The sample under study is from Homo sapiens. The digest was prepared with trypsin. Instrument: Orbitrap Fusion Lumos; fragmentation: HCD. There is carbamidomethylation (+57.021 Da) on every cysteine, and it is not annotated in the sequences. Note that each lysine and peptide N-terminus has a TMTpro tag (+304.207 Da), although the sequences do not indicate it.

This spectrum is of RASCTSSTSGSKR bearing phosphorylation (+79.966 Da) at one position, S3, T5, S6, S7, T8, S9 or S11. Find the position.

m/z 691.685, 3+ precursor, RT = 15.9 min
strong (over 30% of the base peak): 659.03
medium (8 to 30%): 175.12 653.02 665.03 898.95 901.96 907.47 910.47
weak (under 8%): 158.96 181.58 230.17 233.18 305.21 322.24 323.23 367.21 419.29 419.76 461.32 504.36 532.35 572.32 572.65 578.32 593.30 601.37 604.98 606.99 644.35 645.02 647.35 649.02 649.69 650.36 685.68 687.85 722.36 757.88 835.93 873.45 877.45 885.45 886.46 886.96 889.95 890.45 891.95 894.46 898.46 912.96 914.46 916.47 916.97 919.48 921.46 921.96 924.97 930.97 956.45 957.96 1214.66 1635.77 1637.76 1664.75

Modification at S3 explains y10^2 at 687.85 and y9 at 1214.66; modification at T5 does not. The site that agrees with y10^2 at 687.85 and y9 at 1214.66 is S3 and not S6. With the modification on S3 there is a fit to y10^2 at 687.85 and y9 at 1214.66; with it on S7 there is not. Result: site S3, RAS(+79.97)CTSSTSGSKR.

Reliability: 0.95
Fragment ions:
* 659.03 = prec-H3PO4^3
* 175.12 = y1
* 461.32 = b1
* 601.37 = b3-H3PO4
* 757.88 = y12-H3PO4^2
* 532.35 = b2
* 419.76 = y5^2
* 722.36 = y11-H3PO4^2
* 1214.66 = y9
* 305.21 = whole tag
* 685.68 = prec-H2O^3
* 687.85 = y10^2
* 504.36 = a2